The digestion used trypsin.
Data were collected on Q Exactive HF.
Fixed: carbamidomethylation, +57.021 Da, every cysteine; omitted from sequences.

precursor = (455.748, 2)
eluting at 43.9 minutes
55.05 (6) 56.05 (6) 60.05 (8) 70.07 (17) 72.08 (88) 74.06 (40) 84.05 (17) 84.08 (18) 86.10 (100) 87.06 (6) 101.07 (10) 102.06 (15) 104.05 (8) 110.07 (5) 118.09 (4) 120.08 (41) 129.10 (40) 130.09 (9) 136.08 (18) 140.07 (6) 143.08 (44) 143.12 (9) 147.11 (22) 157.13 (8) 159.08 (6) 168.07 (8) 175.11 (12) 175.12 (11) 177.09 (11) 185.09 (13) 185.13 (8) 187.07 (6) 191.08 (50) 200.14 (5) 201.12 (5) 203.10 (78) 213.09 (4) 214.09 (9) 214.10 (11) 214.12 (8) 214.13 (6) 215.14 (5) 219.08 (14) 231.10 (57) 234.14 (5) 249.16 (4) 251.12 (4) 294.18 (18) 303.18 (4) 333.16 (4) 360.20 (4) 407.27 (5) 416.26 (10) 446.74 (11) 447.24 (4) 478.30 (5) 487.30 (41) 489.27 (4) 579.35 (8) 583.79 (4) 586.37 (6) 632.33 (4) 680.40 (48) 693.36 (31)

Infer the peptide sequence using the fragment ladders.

Converting the precursor at m/z 455.748 (2+) to neutral mass gives 909.481 Da.

y ladder, starting at 19.018 for water plus a proton, read from the C-terminus:
y1 147.11: +128.09 = K
y2 294.18: +147.07 = F
y3 407.27: +113.09 = L/I
y4 478.30: +71.03 = A
y5 579.35: +101.05 = T
y6 680.40: +101.05 = T
Remainder from the last y ion to MH+: 230.09 = possibly E + T

From these steps alone: (230.09 Da)TTALFK. Mass does not tell L from I, so L stands for either.

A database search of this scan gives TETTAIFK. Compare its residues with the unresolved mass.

Gap 230.09 -> TE (230.090)
Peptide mass: 909.481 Da (calculated).

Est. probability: 0.99
Peak annotations:
74.06,a1
84.05,Imm-E-18
84.08,Imm-K-17
86.10,Imm-L/I
102.06,Imm-E
120.08,Imm-F
129.10,y1-18
130.09,y1-17
147.11,y1
157.13,AI-28 internal
185.13,AI internal
203.10,a2
213.09,b2-18
231.10,b2
294.18,y2
407.27,y3
446.74,p-18(2+)
478.30,y4
579.35,y5
680.40,y6